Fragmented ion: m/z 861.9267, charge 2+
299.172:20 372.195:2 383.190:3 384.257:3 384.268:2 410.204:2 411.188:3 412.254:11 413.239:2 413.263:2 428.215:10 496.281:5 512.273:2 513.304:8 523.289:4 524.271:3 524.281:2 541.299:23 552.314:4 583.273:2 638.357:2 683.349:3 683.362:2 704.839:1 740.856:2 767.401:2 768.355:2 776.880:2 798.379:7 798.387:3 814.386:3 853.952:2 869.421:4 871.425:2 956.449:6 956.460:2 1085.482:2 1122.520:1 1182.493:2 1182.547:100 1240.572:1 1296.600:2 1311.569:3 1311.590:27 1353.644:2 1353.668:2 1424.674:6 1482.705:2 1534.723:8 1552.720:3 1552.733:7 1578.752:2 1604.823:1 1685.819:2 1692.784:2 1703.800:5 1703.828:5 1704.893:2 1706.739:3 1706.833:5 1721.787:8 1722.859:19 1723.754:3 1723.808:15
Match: GLQIEPESADMYLTR
Posterior probability: 99%
Formula: C74H119N19O26S
Monoisotopic mass: 1721.8294 Da
Matched intensity: 64%
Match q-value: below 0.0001
Observed mass: 1721.839 Da
Peak assignments:
  299.172 b3
  412.254 b4
  513.304 a5
  523.289 b5-H2O
  524.271 b5-NH3
  541.299 b5
  552.314 y4
  583.273 y10-NH3 2+
  638.357 b6
  683.349 y5
  767.401 b7
  768.355 y13-NH3 2+
  776.880 y13 2+
  798.379 y6
  869.421 y7
  956.449 y8
  1085.482 y9
  1182.547 y10
  1311.590 y11
  1424.674 y12
  1534.723 y13-H2O
  1552.733 y13

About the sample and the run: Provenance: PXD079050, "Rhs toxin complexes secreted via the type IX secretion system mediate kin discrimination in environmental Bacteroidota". Material from Chryseobacterium nematophagum was analysed. Conditions of this sample: material: culture supernatant (secreted proteins); time: overnight culture; extract: TCA precipitation. Enzyme used for proteolysis: trypsin. The mass spectrometer used for acquisition was timsTOF HT.